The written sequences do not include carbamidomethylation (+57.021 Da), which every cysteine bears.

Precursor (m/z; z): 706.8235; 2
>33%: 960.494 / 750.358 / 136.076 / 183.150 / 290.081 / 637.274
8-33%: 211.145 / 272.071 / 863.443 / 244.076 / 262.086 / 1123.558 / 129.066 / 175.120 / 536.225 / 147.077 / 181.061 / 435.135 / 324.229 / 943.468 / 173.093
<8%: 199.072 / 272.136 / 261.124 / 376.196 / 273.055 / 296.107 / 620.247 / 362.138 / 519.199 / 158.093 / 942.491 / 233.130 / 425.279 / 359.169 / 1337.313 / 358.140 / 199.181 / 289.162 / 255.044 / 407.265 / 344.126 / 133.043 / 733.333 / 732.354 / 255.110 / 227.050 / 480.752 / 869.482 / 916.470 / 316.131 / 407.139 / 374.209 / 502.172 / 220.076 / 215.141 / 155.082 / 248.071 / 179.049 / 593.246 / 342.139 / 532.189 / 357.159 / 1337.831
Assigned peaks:
m/z 175.120: y1
m/z 289.162: y2
m/z 376.196: y3
m/z 536.225: y4
m/z 637.274: y5
m/z 750.358: y6
m/z 863.443: y7
m/z 960.494: y8
m/z 480.752: y8^2
m/z 1123.558: y9
m/z 290.081: b2
m/z 158.093: y1-17
m/z 272.136: y2-17
m/z 359.169: y3-17
m/z 519.199: y4-17
m/z 620.247: y5-17
m/z 732.354: y6-18
m/z 733.333: y6-17
m/z 942.491: y8-18
m/z 943.468: y8-17
m/z 272.071: b2-18
m/z 435.135: b3-18
m/z 532.189: b4-18
m/z 262.086: a2
m/z 183.150: internal-PL-28
m/z 211.145: internal-PL
m/z 215.141: internal-LT
m/z 220.076: internal-CS-28
m/z 233.130: internal-YP-28
m/z 248.071: internal-CS
m/z 261.124: internal-YP
m/z 324.229: internal-PLL
m/z 374.209: internal-YPL
m/z 425.279: internal-PLLT
m/z 133.043: imm. C(cam)
m/z 136.076: imm. Y
Proposed sequence: ECYPLLTCSNR (prob. 0.99)
PTMs: only the fixed ones | Calculated monoisotopic mass: 1411.6224 Da | Error: +7.1 ppm | Explained intensity: 80% | Bond coverage: 9 of 10

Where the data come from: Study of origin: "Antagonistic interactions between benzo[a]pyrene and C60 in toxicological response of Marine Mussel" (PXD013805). Taxon: Mytilus galloprovincialis. The sample: material: digestive gland. Digestion of the proteins employed trypsin. Mass spectrometer used: LTQ Orbitrap Velos.